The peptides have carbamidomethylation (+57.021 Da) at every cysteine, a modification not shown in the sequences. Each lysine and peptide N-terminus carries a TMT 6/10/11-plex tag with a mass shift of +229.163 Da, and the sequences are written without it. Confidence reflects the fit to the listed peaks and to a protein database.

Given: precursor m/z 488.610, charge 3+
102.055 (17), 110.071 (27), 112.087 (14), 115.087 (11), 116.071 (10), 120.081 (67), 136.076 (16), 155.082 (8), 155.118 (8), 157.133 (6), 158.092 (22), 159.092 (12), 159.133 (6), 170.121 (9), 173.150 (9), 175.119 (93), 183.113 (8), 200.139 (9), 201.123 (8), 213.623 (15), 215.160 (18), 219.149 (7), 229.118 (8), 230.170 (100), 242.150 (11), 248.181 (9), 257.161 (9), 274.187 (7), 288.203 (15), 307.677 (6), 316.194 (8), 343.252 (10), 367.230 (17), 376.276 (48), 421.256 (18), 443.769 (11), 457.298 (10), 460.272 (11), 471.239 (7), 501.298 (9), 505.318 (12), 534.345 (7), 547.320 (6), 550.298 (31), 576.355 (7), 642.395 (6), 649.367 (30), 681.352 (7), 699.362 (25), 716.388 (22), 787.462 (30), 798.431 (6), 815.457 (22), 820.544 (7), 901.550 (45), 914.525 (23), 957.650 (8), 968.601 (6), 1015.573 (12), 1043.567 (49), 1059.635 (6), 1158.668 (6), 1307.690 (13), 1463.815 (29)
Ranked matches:
- RDGTGVVEFVR 99%
Mods: only the fixed ones
Formula: C61[13C]4H107N18[15N]O19
Monoisotopic mass: 1462.8095 Da
Explained intensity: 57%
Bond coverage: 7 of 10
Protein match: Serine/arginine-rich splicing factor 1 (SRSF1, Q07955)
Residues: 154-164
Observed mass: 1462.808 Da
Matched peaks:
102.055 17 immonium E
110.071 27 ?
112.087 14 immonium R-NH3
115.087 11 ?
116.071 10 ?
120.081 67 immonium F
136.076 16 ?
155.082 8 ?
155.118 8 ?
157.133 6 ?
158.092 22 y(1)-NH3
159.092 12 ?
159.133 6 ?
170.121 9 ?
173.150 9 ?
175.119 93 y(1)
183.113 8 ?
200.139 9 ?
201.123 8 ?
213.623 15 ?
215.160 18 ?
219.149 7 ?
229.118 8 ?
230.170 100 whole tag
242.150 11 b(2)-H2O++
248.181 9 ?
257.161 9 y(2)-NH3
274.187 7 y(2)
288.203 15 ?
307.677 6 ?
316.194 8 ?
343.252 10 ?
367.230 17 ?
376.276 48 ?
421.256 18 y(3)
443.769 11 ?
457.298 10 ?
460.272 11 ?
471.239 7 ?
501.298 9 b(2)
505.318 12 ?
534.345 7 ?
547.320 6 ?
550.298 31 y(4)
576.355 7 ?
642.395 6 ?
649.367 30 y(5)
681.352 7 ?
699.362 25 b(5)-NH3
716.388 22 b(5)
787.462 30 a(6)
798.431 6 b(6)-NH3
815.457 22 b(6)
820.544 7 ?
901.550 45 ?
914.525 23 b(7)
957.650 8 ?
968.601 6 ?
1015.573 12 a(8)
1043.567 49 b(8)
1059.635 6 ?
1158.668 6 ?
1307.690 13 ?
1463.815 29 prec

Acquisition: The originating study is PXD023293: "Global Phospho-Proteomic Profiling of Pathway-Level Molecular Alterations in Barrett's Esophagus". The sample under study is from Homo sapiens. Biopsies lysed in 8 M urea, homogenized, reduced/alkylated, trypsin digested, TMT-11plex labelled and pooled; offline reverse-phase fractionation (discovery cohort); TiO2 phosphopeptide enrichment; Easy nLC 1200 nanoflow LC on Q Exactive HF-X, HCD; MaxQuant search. Sample details: material: esophageal biopsy; multiplexed: Barrett's esophagus, paired adjacent normal and non-Barrett's control biopsies. Digested with trypsin. MS instrument: Q Exactive HF-X. Fragment peaks have been charge-reduced to 1+ wherever their charge could be determined.